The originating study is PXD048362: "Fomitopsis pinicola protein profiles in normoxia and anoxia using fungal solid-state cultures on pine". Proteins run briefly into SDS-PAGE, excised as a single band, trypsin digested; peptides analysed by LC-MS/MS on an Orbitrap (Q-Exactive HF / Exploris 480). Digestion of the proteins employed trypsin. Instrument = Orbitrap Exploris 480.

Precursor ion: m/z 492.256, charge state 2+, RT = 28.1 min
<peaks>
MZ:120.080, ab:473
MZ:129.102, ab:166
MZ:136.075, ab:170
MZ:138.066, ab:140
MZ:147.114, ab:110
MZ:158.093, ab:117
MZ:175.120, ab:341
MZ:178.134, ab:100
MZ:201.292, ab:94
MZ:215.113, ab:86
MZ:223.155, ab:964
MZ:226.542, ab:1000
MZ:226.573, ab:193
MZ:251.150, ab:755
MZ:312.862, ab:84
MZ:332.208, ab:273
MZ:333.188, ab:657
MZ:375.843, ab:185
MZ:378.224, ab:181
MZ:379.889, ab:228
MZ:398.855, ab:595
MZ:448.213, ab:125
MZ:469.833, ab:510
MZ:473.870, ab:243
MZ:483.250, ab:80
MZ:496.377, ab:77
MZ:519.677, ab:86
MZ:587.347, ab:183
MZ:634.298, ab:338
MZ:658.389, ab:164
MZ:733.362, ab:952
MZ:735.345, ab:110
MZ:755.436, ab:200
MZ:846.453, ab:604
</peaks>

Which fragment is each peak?
175.120 -> y1; 333.188 -> y3; 448.213 -> y4; 634.298 -> y5; 733.362 -> y6; 846.453 -> y7; 251.150 -> b2; 158.093 -> y1-NH3; 215.113 -> y2-NH3; 332.208 -> b3-H2O; 223.155 -> a2; 483.250 -> prec-H2O++

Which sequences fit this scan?
HLVWDTGR (very strong, 99%)

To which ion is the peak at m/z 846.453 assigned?
For m/z 846.453, the assignment is y7: the last 7 residues (LVWDTGR), charge 1+.

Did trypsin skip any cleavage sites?
No missed cleavages.